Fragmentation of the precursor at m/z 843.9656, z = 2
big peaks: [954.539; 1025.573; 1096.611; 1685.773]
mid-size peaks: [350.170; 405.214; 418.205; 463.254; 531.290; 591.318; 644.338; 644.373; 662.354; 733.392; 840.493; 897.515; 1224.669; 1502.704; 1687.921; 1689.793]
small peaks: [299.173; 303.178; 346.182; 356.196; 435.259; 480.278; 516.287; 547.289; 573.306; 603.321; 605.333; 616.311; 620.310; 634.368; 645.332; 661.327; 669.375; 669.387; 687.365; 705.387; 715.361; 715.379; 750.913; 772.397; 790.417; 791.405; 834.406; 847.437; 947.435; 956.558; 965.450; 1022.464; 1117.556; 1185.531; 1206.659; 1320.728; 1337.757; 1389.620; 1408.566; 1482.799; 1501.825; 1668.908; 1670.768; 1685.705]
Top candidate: SVYLQAAGGPVLLDQR - confident
PTMs: none | Chemical formula: C75H123N21O23 | Error: +3.9 ppm | Intensity explained: 65% | Order not fixed by the main ion series: S1-V2, P10-V11, Q15-R16
What each peak is: 303.178 -> y2, 418.205 -> y3, 531.290 -> y4, 644.373 -> y5, 840.493 -> y7, 897.515 -> y8, 954.539 -> y9, 1025.573 -> y10, 1096.611 -> y11, 1224.669 -> y12, 1337.757 -> y13, 669.375 -> y13^2, 750.913 -> y14^2, 350.170 -> b3, 463.254 -> b4, 591.318 -> b5, 662.354 -> b6, 733.392 -> b7, 790.417 -> b8, 847.437 -> b9, 1206.659 -> y12-H2O, 1320.728 -> y13-NH3, 1482.799 -> y14-H2O, 573.306 -> b5-H2O, 644.338 -> b6-H2O, 645.332 -> b6-NH3, 715.379 -> b7-H2O, 772.397 -> b8-H2O, 435.259 -> a4, 405.214 -> internal-YLQ

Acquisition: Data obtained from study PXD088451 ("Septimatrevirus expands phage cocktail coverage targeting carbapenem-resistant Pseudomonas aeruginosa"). Septimatrevirus and Pbunavirus phages were isolated and characterized for host range against carbapenem-resistant Pseudomonas aeruginosa, cytotoxicity and cocktail stability. Proteomics was used to characterize a purified phage preparation (virion proteins); a single run is deposited. Proteins extracted in SDT buffer at 95°C, FASP digestion with trypsin, peptides extracted with formic acid/acetonitrile into PEG-preloaded vials; nanoLC (RSLC, 2-column, 108 min) DDA on timsTOF HT. The digestion used trypsin. Acquired on timsTOF HT.